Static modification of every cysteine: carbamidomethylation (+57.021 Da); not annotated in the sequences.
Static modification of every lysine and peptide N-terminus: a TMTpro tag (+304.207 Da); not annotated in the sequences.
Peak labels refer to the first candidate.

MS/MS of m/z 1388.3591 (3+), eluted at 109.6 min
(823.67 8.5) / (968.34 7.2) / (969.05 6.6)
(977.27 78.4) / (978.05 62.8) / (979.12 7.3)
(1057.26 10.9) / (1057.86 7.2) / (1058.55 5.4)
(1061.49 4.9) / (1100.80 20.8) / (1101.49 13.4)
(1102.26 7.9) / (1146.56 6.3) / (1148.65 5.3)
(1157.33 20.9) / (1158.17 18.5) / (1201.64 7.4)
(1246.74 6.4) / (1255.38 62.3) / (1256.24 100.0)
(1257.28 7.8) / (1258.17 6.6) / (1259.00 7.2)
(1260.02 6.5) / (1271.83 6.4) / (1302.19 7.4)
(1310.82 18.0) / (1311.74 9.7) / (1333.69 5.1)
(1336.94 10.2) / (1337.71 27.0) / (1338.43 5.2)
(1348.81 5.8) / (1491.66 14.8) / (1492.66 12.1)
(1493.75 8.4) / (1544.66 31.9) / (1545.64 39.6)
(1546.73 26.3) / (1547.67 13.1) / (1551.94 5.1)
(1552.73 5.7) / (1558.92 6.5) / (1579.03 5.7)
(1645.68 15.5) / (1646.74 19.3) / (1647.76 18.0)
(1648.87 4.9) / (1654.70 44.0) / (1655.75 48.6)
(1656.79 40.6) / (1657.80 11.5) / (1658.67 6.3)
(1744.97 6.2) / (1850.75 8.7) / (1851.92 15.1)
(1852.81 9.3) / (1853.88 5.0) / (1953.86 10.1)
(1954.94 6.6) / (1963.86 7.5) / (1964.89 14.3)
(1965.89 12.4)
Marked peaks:
  1146.56 y10
  1544.66 y13 +PDW
  1645.68 y14 +T
  823.67 y14 2+
  977.27 y17 2+ +PPL
  1057.26 y18 2+ +C
  1100.80 y19 2+ +S
  1157.33 y20 2+ +I
  1255.38 y22 2+ +PV
  1336.94 y23 2+ +Y
  1551.94 y28 2+
  1061.49 b8
  1491.66 b13
  1654.70 b14 +Y
  1850.75 b16 +PV
  1963.86 b17 +I
  1492.66 b13 iso1
  1646.74 y14 iso1
  1655.75 b14 iso1
Suggested sequence: SN[+0.9840]GLGPVMSGNTAYPVISCPPLTPDWGVQDVWSSLR
Confidence: medium, 75%
Observed mass: 4162.055 Da

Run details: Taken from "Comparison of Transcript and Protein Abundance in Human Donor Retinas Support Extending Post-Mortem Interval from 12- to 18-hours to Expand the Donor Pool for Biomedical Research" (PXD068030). Sampled organism(s): Homo sapiens. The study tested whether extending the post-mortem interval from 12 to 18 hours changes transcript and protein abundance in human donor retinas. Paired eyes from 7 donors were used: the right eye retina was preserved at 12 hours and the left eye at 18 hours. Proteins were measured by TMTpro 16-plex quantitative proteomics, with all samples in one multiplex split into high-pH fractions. Conditions of this sample: material: retina (macular punch inferior to fovea); mixed in multiplex: post-mortem interval 12 h and 18 h, 7 donors; fraction: high pH fraction 30% acetonitrile. The enzyme used for digestion was trypsin. Instrument and fragmentation method: Orbitrap Eclipse, CID. Low-resolution MS/MS; allow 0.5 m/z on fragment masses.